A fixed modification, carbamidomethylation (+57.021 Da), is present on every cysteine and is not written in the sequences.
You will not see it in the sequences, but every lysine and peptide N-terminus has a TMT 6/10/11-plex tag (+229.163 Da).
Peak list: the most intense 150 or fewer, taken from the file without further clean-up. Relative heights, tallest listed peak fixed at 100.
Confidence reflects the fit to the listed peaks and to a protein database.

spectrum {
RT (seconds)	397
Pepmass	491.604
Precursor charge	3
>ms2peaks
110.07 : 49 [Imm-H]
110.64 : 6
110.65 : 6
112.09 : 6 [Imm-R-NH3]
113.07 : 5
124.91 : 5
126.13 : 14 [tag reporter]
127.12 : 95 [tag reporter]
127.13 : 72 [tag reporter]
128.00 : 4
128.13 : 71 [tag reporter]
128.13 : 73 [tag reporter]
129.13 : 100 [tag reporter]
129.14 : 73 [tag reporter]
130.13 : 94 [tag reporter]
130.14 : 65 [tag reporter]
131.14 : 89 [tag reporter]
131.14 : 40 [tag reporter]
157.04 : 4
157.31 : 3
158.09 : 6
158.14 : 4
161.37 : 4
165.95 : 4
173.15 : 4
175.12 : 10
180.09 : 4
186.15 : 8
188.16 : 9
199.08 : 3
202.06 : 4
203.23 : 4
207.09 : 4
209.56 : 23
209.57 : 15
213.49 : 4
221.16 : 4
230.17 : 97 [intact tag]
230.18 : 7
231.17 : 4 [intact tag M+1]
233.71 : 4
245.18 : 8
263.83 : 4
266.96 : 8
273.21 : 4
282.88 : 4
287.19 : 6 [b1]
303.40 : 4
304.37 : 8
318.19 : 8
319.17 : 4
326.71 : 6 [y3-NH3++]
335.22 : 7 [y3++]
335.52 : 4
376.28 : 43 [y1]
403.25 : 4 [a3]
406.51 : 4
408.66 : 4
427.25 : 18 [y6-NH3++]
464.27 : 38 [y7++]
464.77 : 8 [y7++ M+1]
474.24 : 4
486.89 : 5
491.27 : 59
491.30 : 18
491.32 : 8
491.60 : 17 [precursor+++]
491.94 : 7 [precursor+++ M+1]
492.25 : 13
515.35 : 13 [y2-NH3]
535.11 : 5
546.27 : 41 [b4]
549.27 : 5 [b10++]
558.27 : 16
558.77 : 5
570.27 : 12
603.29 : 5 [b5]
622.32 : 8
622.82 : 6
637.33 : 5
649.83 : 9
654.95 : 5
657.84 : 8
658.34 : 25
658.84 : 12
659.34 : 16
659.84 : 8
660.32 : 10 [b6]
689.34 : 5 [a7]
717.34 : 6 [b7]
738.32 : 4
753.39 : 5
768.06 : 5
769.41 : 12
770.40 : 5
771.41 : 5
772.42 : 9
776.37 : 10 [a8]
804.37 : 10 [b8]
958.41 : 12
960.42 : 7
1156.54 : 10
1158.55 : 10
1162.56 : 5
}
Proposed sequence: GGSDGGGSHRK
Estimated confidence: 98%
Other contenders: none in contention
Elemental formula: C54[13C]8H103N19[15N]2O20 | Bond coverage: 7 of 10 | Protein: CD99 antigen (CD99, P14209) | Protein positions: 106-116 | Taxon: Homo sapiens | Precursor neutral mass: 1471.790 Da | Order taken from the database: G2-D4, H9-R10

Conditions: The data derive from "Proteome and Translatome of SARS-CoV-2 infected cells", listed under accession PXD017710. The sample analysed here came from Homo sapiens. Experimental condition: run type: fraction series; material: cells; fraction: 7. Enzymatic digestion was performed using trypsin. Instrument and fragmentation method: Q Exactive HF, HCD.